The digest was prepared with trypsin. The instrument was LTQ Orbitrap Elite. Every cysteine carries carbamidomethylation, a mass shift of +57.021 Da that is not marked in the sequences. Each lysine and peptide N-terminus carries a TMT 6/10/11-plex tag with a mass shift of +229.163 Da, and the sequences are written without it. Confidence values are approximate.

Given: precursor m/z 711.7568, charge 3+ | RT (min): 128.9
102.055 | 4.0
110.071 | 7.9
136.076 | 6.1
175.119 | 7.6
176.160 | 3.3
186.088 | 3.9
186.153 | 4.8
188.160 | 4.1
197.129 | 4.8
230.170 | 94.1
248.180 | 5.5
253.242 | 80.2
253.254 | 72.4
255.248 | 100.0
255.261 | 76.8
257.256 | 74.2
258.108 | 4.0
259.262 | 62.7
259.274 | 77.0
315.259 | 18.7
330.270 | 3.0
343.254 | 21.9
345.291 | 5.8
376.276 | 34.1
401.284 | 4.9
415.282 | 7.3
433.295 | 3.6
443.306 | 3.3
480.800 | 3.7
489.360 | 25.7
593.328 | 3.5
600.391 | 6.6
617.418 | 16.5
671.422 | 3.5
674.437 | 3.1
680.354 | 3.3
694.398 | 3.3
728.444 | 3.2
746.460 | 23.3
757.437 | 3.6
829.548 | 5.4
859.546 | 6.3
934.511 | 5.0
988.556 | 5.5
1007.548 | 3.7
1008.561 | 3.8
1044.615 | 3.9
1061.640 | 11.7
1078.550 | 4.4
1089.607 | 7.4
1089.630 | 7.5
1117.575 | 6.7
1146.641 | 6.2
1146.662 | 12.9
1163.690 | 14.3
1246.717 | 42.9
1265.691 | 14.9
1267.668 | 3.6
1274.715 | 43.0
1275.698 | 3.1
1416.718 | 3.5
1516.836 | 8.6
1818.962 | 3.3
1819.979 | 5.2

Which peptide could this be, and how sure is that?
LKEMEGQIEQLK
Posterior probability: 0.99

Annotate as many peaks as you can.
m/z 102.06: imm. E
m/z 230.17: whole tag
m/z 315.26: a1
m/z 343.25: b1
m/z 376.28: y1
m/z 415.28: b3(2+)
m/z 480.80: b4(2+)
m/z 489.36: y2
m/z 600.39: y3-NH3
m/z 617.42: y3
m/z 694.40: b8(2+)
m/z 728.44: y4-H2O
m/z 746.46: y4
m/z 829.55: b3
m/z 859.55: y5
m/z 1044.62: y7
m/z 1061.64: a5
m/z 1089.63: b5
m/z 1146.66: b6
m/z 1246.72: a7
m/z 1274.72: b7
m/z 1416.72: y10-NH3
m/z 1516.84: b9

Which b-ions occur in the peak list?
b1, b3, b4, b5, b6, b7, b8 and b9.

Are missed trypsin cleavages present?
Yes; the enzyme missed 1, after K2.

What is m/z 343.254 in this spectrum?
m/z 343.254 is due to b1, that is, the first residue (L), charge 1+.